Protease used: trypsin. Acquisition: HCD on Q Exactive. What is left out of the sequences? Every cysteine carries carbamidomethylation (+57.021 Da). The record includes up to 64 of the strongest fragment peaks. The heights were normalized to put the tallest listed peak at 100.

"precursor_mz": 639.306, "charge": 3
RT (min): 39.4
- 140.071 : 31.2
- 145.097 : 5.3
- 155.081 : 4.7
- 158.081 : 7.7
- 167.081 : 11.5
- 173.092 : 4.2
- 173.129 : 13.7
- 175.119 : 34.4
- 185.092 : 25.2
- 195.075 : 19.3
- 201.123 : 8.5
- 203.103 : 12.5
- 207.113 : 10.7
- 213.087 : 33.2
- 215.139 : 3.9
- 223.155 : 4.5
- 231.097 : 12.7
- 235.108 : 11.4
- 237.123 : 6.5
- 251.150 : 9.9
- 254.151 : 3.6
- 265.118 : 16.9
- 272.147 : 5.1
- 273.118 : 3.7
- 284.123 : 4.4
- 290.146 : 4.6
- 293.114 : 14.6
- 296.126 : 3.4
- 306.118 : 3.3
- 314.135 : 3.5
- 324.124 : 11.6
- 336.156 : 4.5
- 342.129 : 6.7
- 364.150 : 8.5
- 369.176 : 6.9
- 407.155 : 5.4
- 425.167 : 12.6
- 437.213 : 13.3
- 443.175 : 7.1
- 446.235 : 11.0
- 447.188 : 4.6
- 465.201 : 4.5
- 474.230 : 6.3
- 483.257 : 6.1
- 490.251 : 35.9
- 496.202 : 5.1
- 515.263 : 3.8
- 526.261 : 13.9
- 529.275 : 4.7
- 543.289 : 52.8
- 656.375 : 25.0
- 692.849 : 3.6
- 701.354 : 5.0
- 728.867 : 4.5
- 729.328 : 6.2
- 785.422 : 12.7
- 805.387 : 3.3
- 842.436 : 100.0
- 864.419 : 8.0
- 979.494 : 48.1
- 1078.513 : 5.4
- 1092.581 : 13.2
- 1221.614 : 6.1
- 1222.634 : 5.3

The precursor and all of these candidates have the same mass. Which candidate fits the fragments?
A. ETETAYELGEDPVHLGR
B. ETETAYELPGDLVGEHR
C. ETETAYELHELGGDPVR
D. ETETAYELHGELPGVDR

ETETAYELHGELPGVDR, listed as D. Matched fragment ions of the b and y series: 7 for A, 7 for B, 10 for C and 14 for D.

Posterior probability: 0.99
Assigned peaks:
  175.119 y1
  290.146 y2
  446.235 y4
  543.289 y5
  272.147 y5++
  656.375 y6
  785.422 y7
  842.436 y8
  979.494 y9
  490.251 y9++
  1092.581 y10
  1221.614 y11
  692.849 y12++
  231.097 b2
  273.118 y2-NH3
  526.261 y5-NH3
  213.087 b2-H2O
  342.129 b3-H2O
  443.175 b4-H2O
  203.103 a2
  145.097 TA-CO internal
  155.081 PG internal
  173.092 TA internal
  207.113 AY-CO internal
  223.155 LH-CO internal
  235.108 AY internal
  251.150 LH internal
  254.151 PGV internal
  265.118 YE-CO internal
  293.114 YE internal
  336.156 TAY internal
  364.150 AYE internal
  369.176 PGVD internal
  437.213 ELHG internal
  465.201 ETAY internal